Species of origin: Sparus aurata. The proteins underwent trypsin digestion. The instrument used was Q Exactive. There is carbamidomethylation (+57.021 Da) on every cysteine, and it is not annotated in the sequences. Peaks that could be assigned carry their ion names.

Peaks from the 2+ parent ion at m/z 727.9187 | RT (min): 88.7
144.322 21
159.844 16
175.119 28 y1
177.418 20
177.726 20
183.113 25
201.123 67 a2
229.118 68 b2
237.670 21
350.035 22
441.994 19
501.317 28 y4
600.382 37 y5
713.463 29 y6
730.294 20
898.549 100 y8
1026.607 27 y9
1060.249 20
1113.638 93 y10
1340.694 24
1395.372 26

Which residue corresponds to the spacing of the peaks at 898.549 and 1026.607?
Gap: 128.058 | Match: glutamine (Q) | Residue mass: 128.059

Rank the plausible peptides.
EVISQGQIVNLVR, probability 0.99

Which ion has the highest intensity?
m/z 898.549 is labelled y8, which refers to the last 8 residues (GQIVNLVR), charge 1+.